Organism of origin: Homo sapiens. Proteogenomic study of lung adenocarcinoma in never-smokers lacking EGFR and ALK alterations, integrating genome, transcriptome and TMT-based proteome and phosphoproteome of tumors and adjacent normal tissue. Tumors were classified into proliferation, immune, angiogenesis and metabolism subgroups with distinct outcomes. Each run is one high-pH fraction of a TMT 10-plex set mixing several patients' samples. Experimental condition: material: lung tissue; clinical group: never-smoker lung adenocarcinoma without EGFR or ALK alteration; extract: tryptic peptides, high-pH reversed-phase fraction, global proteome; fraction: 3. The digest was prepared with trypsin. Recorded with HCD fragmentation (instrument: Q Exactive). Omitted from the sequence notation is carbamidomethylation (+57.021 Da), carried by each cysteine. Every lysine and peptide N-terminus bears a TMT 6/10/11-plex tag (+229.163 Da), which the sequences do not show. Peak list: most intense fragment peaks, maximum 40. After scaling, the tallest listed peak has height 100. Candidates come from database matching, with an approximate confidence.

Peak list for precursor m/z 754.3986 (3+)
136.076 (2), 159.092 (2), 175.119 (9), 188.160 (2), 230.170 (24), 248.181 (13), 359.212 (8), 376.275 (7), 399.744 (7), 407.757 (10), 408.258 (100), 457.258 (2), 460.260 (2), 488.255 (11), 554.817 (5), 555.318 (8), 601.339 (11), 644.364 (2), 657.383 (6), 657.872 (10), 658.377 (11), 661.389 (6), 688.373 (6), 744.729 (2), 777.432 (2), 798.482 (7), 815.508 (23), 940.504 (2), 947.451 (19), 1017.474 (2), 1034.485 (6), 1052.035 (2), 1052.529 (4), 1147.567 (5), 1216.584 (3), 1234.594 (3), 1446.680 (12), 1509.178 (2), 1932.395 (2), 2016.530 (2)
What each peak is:
* 175.119 = y1 +R
* 815.508 = y4 +PWK
* 408.258 = y4^2+
* 657.872 = y9^2+
* 359.212 = b1 +E
* 488.255 = b2 +E
* 601.339 = b3 +L
* 688.373 = b4 +S
* 947.451 = b7 +SGD
* 1034.485 = b8 +S
* 1147.567 = b9 +L
* 1234.594 = b10 +S
* 1446.680 = b12 +PD
* 798.482 = y4-NH3
* 399.744 = y4-NH3^2+
* 457.258 = y5-NH3^2+
* 1216.584 = b10-H2O
* 460.260 = a2
* 159.092 = imm W
* 230.170 = intact tag
* 658.377 = y9^2+ 13C
ID: EELSSGDSLSPDPWKR
Estimated confidence: 99%
Could also be: none found
Formula: C93[13C]8H159N23[15N]2O33; Calculated mass: 2260.1741 Da; Precursor error: -0.1 ppm; Explained intensity: 78%; Cleavages seen: 10 of 15; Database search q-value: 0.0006; Organism: Homo sapiens